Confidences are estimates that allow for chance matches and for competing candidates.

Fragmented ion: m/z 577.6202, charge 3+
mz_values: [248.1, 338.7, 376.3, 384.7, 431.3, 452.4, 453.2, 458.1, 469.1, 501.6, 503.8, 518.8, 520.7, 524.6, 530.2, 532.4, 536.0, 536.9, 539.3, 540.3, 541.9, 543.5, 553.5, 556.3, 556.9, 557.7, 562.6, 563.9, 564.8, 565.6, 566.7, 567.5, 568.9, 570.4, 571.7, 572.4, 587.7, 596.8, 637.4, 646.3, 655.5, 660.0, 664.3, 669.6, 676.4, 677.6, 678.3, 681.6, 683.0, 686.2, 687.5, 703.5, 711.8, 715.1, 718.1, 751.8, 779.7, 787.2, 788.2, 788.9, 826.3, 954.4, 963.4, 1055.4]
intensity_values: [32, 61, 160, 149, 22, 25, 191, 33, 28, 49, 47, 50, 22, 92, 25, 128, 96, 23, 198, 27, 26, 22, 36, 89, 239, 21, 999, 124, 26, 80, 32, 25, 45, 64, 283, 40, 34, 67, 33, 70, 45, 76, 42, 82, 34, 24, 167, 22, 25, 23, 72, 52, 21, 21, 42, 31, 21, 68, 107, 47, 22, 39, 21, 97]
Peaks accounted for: 571.7 is precursor-H2O+++, 539.3 is y(2), 678.3 is b(8)++, 376.3 is y(1), 1055.4 is b(6), 669.6 is b(8)-H2O++ or b(3), 596.8 is b(7)++, 954.4 is b(5), 676.4 is y(3), 458.1 is b(1), 637.4 is y(8)++, 540.3 is y(2) 13C
First choice: [TMT6plex]-C[Nethylmaleimide]PNC[Nethylmaleimide]GTHYK[TMT6plex]
Chance of being right: 99%
Chemical formula: C70[13C]8H117N17[15N]2O21S2; Calculated mass: 1729.8322 Da; Bond coverage: 5 of 8; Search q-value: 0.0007; Neutral mass: 1729.839 Da

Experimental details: The sample comes from Mus musculus. The protease used was trypsin. Data were collected with CID fragmentation on LTQ Orbitrap Velos. Fragment tolerance: 0.5 m/z.